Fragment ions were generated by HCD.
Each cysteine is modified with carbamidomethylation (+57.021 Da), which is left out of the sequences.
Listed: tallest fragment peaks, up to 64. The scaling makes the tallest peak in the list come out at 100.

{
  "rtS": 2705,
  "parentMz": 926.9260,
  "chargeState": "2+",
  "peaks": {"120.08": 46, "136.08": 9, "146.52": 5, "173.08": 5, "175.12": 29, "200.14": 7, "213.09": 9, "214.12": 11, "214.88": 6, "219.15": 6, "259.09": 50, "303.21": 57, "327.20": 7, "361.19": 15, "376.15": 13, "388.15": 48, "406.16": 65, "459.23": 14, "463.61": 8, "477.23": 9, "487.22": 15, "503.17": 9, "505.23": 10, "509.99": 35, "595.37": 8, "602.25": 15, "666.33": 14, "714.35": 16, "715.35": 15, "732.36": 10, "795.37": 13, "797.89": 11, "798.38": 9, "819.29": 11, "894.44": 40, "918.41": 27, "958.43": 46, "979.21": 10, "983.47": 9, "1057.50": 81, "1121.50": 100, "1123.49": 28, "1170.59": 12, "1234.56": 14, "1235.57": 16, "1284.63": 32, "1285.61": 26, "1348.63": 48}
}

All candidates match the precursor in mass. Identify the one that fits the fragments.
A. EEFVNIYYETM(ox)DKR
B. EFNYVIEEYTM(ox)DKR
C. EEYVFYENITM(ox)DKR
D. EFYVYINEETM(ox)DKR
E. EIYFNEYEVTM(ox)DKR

Answer: A

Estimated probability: 99%
Labelled peaks: Imm-F = 120.08 | Imm-Y = 136.08 | y1 = 175.12 | int VN = 214.12 | b2 = 259.09 | y2 = 303.21 | int VNI = 327.20 | int FVN = 361.19 | b3-H2O = 388.15 | b3 = 406.16 | b4-H2O = 487.22 | b4 = 505.23 | b5-NH3 = 602.25 | y5 = 666.33 | b6-H2O = 714.35 | y11-H2O^2 = 715.35 | b6 = 732.36 | y6 = 795.37 | y12^2 = 797.89 | y7-CH4SO = 894.44 | prec-NH3^2 = 918.41 | y7 = 958.43 | y8-CH4SO = 1057.50 | y8 = 1121.50 | y9-CH4SO = 1170.59 | y10-CH4SO = 1284.63 | y10 = 1348.63